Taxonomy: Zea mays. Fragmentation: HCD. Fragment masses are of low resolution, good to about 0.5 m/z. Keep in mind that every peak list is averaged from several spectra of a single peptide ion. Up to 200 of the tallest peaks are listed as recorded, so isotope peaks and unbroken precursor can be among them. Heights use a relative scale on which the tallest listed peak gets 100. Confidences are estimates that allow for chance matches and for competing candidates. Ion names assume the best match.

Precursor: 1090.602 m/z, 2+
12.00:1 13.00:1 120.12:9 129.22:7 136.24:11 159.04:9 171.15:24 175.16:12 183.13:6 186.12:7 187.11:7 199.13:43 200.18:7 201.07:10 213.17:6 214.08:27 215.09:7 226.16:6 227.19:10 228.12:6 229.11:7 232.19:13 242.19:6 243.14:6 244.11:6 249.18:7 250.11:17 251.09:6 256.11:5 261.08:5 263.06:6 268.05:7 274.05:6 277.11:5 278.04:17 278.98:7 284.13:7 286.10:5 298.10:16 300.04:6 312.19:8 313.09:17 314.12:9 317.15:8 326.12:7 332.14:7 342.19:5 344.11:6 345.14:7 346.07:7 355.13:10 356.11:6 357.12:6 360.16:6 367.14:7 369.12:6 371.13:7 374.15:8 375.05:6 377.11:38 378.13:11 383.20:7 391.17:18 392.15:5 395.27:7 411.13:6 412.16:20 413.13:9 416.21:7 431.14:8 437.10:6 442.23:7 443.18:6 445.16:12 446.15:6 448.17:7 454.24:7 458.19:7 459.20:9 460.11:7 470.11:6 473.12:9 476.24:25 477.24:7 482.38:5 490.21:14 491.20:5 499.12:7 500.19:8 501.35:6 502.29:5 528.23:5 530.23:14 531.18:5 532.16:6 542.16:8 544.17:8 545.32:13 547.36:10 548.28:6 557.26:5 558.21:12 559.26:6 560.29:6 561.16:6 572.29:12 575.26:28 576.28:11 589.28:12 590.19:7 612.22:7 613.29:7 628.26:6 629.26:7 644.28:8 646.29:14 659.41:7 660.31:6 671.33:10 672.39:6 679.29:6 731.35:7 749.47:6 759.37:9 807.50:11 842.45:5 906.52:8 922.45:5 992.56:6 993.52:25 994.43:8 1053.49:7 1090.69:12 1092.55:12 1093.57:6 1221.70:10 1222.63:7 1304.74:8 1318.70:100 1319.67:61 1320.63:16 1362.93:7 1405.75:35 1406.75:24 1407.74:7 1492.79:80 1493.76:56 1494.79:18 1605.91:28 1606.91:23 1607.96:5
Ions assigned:
- 175.16: y1
- 232.19: y2
- 345.14: y3
- 458.19: y4
- 545.32: y5
- 646.29: y6
- 759.37: y7
- 906.52: y8
- 993.52: y9
- 1221.70: y11
- 1318.70: y12
- 1405.75: y13
- 1492.79: y14
- 1605.91: y15
- 199.13: b2
- 298.10: b3
- 412.16: b4
- 575.26: b5
- 214.08: y2-18
- 528.23: y5-17
- 395.27: b4-17
- 557.26: b5-18
- 558.21: b5-17
- 671.33: b6-17
- 171.15: a2
- 120.12: imm(F)
- 559.26: b5-17 13C
- 576.28: b5 13C
- 672.39: b6-17 13C
- 994.43: y9 13C
- 1222.63: y11 13C
- 1319.67: y12 13C
- 1406.75: y13 13C
- 1493.76: y14 13C
- 1606.91: y15 13C
Top hit: VVVNYISSPEVSFLTSLLGR - 0.99
PTMs: none
Chemical formula: C100H162N24O30
Cleavages seen: 17 of 19
Residues whose order the peaks leave open: E10-V11